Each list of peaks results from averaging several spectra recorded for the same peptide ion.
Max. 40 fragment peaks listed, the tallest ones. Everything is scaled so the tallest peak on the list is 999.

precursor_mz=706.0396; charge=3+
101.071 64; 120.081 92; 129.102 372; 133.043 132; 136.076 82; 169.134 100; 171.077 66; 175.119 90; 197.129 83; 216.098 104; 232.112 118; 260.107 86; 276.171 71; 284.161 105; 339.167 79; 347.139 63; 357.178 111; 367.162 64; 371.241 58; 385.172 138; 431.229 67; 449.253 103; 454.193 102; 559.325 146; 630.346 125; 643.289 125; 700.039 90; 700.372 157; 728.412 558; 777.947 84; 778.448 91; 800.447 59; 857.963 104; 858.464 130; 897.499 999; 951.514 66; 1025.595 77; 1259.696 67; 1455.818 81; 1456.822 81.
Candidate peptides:
1. QSSVC(cam)VPVSFKPAVC(cam)VPVR	near certain, 99%
Modifications: carbamidomethylation on C5 and carbamidomethylation on C15
Elemental formula: C93H154N26O26S2
Theoretical neutral mass: 2115.0969 Da
Order not shown by the fragments: Q1-S2, S3-V4, P7-V8, S9-F10, A13-V14, C15-V16, P17-V18
Identified fragments:
- y(1) +R, 175.12
- y(3) +PV, 371.24
- y(5) +C(cam)V, 630.35
- y(7) +AV, 800.45
- y(8) +P, 897.50
- y(8)^2+, 449.25
- y(9) +K, 1025.60
- y(11) +SF, 1259.70
- y(13) +PV, 1455.82
- y(13)^2+, 728.41
- y(14)^2+ +V, 777.95
- y(15)^2+ +C(cam), 857.96
- b(2) +QS, 216.10
- b(4)-NH3, 385.17
- b(6)-H2O, 643.29
- a(1), 101.07
- p-H2O^3+, 700.04
- p-NH3^3+, 700.37
- VP-CO internal, 169.13
- VP internal, 197.13
- VC(cam)-CO internal, 232.11
- VC(cam) internal, 260.11
- FK internal, 276.17
- PVS internal, 284.16
- SVC(cam) internal, 347.14
- PVSF internal, 431.23
- PVSFK internal, 559.33
- Imm-F, 120.08
- Imm-C(cam), 133.04
- y(14)^2+ iso1, 778.45
- y(15)^2+ iso1, 858.46
- y(13) iso1, 1456.82

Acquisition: Sampled organism(s): Homo sapiens. How were the ions fragmented? By HCD.